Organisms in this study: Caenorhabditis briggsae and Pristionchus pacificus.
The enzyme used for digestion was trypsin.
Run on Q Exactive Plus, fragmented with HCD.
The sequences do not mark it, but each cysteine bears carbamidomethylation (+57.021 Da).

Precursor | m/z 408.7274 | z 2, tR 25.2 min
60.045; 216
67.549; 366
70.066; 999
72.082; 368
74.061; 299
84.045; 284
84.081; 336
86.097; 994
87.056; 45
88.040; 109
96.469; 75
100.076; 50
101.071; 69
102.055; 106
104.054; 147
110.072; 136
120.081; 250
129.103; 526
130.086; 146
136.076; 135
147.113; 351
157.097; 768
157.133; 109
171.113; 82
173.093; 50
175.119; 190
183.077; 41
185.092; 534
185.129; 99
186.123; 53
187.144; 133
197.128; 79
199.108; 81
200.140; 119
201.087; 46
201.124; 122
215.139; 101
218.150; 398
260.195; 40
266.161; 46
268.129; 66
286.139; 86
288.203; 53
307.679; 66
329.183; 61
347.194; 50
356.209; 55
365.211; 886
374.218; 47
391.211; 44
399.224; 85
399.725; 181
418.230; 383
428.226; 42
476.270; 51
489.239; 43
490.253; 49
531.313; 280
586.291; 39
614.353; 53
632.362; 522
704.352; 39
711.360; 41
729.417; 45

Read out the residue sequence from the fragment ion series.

The neutral mass calculated from the precursor m/z 408.7274 and charge 2+ is 815.440 Da.

y ladder (C-terminus first), start = water + proton (19.018):
y1 147.113: +128.095 = K
y2 218.150: +71.037 = A
y3 347.194: +129.044 = E
y4 418.230: +71.036 = A
y5 531.313: +113.083 = L/I
y6 632.362: +101.049 = T
y7 729.417: +97.055 = P
Subtracting the last y ion from MH+: 87.03 = S

The b series goes from the N-terminus, and its starting value is a proton (1.007):
b2 185.092: +184.085 = a gap (could be P + S, in either order)
b3 286.139: +101.047 = T
b4 399.224: +113.085 = L/I

This spectrum was matched to SPTLAEAK, which has a computed mass of 815.439 Da. The steps do not tell L from I, so the letters chosen there are not shown by the ladders.

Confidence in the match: 0.99
Annotation:
imm(P) 70.066
imm(L/I) 86.097
y7^2 365.211
a2 157.097
b2 185.092
y1-18 129.103
y6 632.362
y2 218.150
y4 418.230
y1 147.113
imm(K-17) 84.081
imm(T) 74.061
imm(E-18) 84.045
y5 531.313
a1 60.045
p-18^2 399.725
y1-17 130.086
int(TL-28) 187.144
y2-17 201.124
y2-18 200.140
int(LA-28) 157.133
imm(E) 102.055
int(TL) 215.139
int(LA) 185.129
b3 286.139
b4 399.224
int(PT-28) 171.113
int(PT) 199.108
int(TL-18) 197.128
y6-18^2 307.679
b3-18 268.129
y3-18 329.183
y7-18^2 356.209
y6-18 614.353
int(AE-28) 173.093
y3 347.194
int(AE) 201.087
y5^2 266.161
y7 729.417
int(AE-18) 183.077